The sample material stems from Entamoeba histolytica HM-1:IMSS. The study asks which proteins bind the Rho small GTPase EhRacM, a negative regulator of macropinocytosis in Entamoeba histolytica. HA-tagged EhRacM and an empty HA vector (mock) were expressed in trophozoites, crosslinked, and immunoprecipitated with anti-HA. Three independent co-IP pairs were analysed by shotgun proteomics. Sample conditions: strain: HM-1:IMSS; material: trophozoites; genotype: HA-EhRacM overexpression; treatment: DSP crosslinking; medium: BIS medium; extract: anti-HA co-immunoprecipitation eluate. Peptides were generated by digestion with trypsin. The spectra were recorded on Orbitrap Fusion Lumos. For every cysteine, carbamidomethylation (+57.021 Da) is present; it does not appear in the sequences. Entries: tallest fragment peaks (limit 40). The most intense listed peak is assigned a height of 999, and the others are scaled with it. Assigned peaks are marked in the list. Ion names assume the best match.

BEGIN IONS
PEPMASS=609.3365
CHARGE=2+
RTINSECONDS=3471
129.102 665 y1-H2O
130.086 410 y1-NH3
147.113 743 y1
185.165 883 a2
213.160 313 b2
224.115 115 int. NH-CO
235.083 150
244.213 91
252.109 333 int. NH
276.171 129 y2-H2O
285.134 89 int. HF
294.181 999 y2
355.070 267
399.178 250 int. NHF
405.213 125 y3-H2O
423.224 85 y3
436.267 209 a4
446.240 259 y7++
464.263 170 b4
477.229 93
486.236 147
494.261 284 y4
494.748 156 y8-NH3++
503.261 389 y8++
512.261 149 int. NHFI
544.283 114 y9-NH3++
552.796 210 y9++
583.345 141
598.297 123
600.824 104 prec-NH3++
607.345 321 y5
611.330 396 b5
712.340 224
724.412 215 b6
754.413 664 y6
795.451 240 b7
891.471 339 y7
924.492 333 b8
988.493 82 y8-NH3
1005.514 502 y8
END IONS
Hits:
  LVNHFIAEFK - near certain
Modified residues: none
Precursor error: -1.6 ppm
Intensity explained: 89%
Cleavages seen: 9 of 9
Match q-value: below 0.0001
From protein: Heat shock protein 70, putative (EHI_052860, C4M3S5)
Position in protein: 240-249
Protein's organism: Entamoeba histolytica
Measured neutral mass: 1216.658 Da
Order not fixed by the main ion series: none